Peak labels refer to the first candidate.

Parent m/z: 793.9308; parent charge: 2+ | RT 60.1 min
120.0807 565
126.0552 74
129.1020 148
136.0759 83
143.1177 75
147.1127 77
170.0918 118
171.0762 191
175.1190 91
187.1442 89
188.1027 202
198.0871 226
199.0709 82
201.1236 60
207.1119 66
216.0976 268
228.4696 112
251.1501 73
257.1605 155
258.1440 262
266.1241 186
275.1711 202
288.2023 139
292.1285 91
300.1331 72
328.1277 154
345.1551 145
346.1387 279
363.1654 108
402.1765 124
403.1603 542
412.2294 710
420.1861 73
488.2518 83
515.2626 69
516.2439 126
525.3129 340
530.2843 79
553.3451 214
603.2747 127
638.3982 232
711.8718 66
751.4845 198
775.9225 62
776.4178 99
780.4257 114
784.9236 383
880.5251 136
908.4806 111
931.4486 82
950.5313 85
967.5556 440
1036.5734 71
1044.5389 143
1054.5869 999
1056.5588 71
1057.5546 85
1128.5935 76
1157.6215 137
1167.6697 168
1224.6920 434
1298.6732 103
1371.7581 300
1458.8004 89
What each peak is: 147.11 (y1+ +K), 275.17 (y2+ +Q), 412.23 (y3+ +H), 525.31 (y4+ +L), 638.40 (y5+ +L), 751.48 (y6+ +L), 880.53 (y7+ +E), 967.56 (y8+ +S), 1054.59 (y9+ +S), 1167.67 (y10+ +L), 1224.69 (y11+ +G), 1371.76 (y12+ +F), 1458.80 (y13+ +S), 216.10 (b2+ +QS), 363.17 (b3+ +F), 420.19 (b4+ +G), 129.10 (y1-H2O+), 257.16 (y2-H2O+), 258.14 (y2-NH3+), 950.53 (y8-NH3+), 1036.57 (y9-H2O+), 198.09 (b2-H2O+), 199.07 (b2-NH3+), 345.16 (b3-H2O+), 346.14 (b3-NH3+), 402.18 (b4-H2O+), 403.16 (b4-NH3+), 515.26 (b5-H2O+), 516.24 (b5-NH3+), 603.27 (b6-NH3+), 931.45 (b9-H2O+), 1044.54 (b10-H2O+), 1157.62 (b11-H2O+), 711.87 (b13-H2O++), 188.10 (a2+), 784.92 (precursor-H2O++), 201.12 (int LS), 251.15 (int LH), 266.12 (int HQ), 292.13 (int SFG), 120.08 (imm F)
Proposed peptides:
#1 QSFGLSSELLLHQK (99%)
Modified residues: none | Molecular formula: C71H115N19O22 | Monoisotopic mass: 1585.8464 Da | Mass error: +0.4 ppm | Explained intensity: 80% | Bonds covered: 13 of 13 | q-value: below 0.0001 | Organism: Homo sapiens | Measured neutral mass: 1585.847 Da

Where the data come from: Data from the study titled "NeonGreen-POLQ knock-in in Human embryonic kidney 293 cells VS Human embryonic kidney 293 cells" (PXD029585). Sampled organism(s): Homo sapiens. Experimental condition: strain: HEK-293T; material: nuclear extract; extract: mNeonGreen-Trap immunoprecipitation. Protein cleavage by trypsin. Spectra were acquired by HCD fragmentation; the instrument was Orbitrap Exploris 480.